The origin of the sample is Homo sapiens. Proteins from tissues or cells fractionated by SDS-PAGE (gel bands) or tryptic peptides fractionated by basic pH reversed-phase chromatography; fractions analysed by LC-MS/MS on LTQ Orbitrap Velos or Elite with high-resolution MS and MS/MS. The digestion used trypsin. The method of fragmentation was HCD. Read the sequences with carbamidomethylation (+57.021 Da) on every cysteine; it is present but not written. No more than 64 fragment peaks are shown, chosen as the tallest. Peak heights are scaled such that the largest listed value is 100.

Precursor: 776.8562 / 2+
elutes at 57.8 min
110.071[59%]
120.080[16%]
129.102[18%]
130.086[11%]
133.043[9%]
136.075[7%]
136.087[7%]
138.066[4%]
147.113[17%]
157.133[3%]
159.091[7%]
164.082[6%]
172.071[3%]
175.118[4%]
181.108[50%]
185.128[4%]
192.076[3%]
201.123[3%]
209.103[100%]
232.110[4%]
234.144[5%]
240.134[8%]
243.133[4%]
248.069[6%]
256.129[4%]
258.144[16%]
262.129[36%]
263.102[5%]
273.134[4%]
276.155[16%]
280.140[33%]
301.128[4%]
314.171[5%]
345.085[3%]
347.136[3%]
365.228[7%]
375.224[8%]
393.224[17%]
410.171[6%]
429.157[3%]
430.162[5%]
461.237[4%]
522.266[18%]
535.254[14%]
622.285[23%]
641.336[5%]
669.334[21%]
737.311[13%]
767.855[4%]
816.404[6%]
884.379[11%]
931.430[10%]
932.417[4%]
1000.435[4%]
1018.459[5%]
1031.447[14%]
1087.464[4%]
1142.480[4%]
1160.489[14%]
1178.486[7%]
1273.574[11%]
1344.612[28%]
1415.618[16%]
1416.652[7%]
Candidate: HAALEFFDSCVEK
Posterior probability: 99%
Molecular formula: C69H101N17O22S | Calculated mass: 1551.7028 Da | Error: -3.2 ppm | Intensity explained: 85% | Backbone bonds with an ion: 11 of 12
Fragment matches: H immonium at 110.071, F immonium at 120.080, y1-H2O at 129.102, y1-NH3 at 130.086, C(cam) immonium at 133.043, y1 at 147.113, internal-AL-CO at 157.133, a2 at 181.108, internal-AL at 185.128, b2 at 209.103, internal-LE at 243.133, internal-SC at 248.069, y2-H2O at 258.144, b3-H2O at 262.129, internal-FD at 263.102, y2 at 276.155, b3 at 280.140, internal-ALE at 314.171, internal-SCV at 347.136, a4 at 365.228, y3 at 375.224, b4 at 393.224, internal-FFD at 410.171, internal-ALEF at 461.237, b5 at 522.266, y4 at 535.254, y5 at 622.285, a6 at 641.336, b6 at 669.334, y6 at 737.311, parent-H2O++ at 767.855, b7 at 816.404, y7 at 884.379, b8 at 931.430, b9 at 1018.459, y8 at 1031.447, y9-H2O at 1142.480, y9 at 1160.489, b10 at 1178.486, y10 at 1273.574, y11 at 1344.612